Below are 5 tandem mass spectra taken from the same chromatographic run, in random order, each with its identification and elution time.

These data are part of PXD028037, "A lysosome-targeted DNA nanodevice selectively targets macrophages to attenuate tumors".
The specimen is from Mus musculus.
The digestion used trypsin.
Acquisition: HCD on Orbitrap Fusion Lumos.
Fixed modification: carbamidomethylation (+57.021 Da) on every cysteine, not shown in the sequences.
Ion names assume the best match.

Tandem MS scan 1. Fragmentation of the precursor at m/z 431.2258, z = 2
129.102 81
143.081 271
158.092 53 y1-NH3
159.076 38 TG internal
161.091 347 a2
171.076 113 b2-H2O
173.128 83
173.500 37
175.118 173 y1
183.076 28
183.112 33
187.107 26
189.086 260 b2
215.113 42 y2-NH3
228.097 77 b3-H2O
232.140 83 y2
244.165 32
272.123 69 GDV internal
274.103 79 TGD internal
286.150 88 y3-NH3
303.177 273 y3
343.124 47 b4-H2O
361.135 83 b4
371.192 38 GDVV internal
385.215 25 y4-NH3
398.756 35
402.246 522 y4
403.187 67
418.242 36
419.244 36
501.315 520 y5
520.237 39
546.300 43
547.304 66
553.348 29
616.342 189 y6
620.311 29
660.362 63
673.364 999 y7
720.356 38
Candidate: STGDVVAGR
Reliability: 0.99
Other candidates: nothing close
Eluted at 23.6 min

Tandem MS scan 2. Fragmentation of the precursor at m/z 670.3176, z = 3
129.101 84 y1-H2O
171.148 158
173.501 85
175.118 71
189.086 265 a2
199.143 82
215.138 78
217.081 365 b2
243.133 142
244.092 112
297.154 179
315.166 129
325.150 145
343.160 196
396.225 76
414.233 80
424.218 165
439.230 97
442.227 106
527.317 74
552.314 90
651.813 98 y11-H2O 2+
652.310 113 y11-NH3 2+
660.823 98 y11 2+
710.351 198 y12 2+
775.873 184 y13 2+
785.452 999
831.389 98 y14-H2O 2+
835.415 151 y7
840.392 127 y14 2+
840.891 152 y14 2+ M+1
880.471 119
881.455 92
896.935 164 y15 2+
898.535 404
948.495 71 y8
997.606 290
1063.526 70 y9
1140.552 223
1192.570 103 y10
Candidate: SELEMVQEDLSETQKDK
Reliability: 0.99
Other candidates: nothing close
Likely co-fragmented peptide: EGGVVLPGNAVISK [z=2] - 244.092 [b3], 343.160 [b4], 442.227 [b5], 785.452 [y8], 898.535 [y9], 997.606 [y10]
Eluted at 98.4 min

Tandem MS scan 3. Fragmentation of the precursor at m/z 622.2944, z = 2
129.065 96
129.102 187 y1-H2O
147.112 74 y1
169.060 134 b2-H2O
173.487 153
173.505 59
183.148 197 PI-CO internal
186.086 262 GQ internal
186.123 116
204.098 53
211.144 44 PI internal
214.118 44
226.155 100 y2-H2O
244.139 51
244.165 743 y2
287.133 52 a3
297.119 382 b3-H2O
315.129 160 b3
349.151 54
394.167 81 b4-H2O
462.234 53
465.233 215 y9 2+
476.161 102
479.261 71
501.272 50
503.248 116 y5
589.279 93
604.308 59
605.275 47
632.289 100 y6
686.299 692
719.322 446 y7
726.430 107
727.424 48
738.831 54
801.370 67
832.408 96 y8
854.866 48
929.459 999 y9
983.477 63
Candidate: EGQPISESGDPK
Reliability: 0.99
Other candidates: nothing close
Eluted at 27.5 min

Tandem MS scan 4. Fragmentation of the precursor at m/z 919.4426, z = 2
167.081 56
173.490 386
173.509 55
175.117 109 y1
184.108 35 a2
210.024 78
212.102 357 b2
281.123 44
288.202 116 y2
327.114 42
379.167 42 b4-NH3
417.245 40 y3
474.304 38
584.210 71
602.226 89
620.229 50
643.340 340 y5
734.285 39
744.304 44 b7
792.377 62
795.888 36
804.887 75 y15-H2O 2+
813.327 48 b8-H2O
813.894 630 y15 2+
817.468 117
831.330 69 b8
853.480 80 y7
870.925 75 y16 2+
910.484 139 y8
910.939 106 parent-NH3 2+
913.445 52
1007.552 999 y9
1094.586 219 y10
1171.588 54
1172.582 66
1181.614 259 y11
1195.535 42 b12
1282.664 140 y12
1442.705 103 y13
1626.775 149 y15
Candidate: PNPSCTSSPGPLPEEIR
Reliability: 0.99
Other candidates: nothing close
Eluted at 85.2 min

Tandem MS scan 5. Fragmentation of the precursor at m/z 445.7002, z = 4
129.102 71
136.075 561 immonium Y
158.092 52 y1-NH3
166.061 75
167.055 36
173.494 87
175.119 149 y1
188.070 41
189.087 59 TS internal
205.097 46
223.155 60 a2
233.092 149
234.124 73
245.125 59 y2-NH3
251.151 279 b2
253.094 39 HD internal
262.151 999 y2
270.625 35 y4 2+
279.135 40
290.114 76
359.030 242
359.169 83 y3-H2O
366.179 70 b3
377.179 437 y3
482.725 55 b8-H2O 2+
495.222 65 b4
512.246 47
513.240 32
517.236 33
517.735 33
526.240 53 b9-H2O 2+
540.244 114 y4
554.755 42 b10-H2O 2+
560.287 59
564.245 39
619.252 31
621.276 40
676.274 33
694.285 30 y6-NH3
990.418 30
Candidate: LHDEKEETSGNYDSR
Reliability: 0.99
Other candidates: nothing close
Eluted at 17.9 min